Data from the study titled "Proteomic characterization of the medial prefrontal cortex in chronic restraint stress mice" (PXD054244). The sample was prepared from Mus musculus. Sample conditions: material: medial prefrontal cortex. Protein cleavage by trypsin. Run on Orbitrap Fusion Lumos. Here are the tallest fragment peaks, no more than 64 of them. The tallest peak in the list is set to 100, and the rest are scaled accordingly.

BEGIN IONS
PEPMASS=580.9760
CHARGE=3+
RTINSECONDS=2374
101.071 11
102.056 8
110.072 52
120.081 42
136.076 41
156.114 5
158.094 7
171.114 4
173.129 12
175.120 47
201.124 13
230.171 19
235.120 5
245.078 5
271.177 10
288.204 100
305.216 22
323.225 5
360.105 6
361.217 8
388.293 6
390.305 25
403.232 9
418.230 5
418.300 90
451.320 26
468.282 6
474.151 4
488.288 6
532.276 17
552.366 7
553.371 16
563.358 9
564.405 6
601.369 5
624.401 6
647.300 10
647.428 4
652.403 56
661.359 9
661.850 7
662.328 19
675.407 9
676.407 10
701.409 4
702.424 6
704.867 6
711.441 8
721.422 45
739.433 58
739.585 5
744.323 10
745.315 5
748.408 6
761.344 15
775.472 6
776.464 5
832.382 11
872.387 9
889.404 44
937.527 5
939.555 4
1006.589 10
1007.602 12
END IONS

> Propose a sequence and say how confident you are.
{"(tmtpro)-LYASLGANDEDIR": "very high, 99%"}

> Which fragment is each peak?
102.06 imm E
136.08 imm Y
158.09 y1-NH3
171.11 int. LG
173.13 int. SL-CO
175.12 y1
201.12 int. SL
245.08 int. DE
271.18 y2-NH3
288.20 y2
305.22 tag ion
360.11 int. DED
390.31 a1
403.23 y3
418.30 b1
474.15 int. NDED
532.28 y4
553.37 a2
563.36 b2-H2O
624.40 a3
647.30 y5
652.40 b3
711.44 a4
721.42 b4-H2O
739.43 b4
744.32 y6-NH3
761.34 y6
832.38 y7
889.40 y8

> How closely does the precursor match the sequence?
Theory gives m/z 580.9744; the error is then +2.7 ppm.

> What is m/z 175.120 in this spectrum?
Ion: y1. m/z: 175.120. Corresponds to the last residue (R), charge 1+.